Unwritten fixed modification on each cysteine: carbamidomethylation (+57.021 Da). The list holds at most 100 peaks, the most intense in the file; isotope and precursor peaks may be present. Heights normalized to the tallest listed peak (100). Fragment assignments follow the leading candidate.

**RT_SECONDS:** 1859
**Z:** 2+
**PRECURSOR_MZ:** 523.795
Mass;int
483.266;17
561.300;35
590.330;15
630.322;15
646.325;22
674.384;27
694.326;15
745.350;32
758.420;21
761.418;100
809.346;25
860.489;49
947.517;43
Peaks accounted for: y5 561.300, y6 +L 674.384, y7 +S 761.418, y8 +V 860.489, y9 +S 947.517
Likeliest peptide: VSVSLSEGIR
How sure: 99%
Other possibilities: n/a
Molecular formula: C44H79N13O16; Calculated mass: 1045.5768 Da; Matched intensity: 61%

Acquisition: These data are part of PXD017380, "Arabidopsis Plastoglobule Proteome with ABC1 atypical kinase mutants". Sample species: Arabidopsis thaliana. Sample conditions: strain: Col-0; time: 2.5 weeks growth; medium: soil, 16 hour photoperiod. The digestion used trypsin. Acquired on Q Exactive.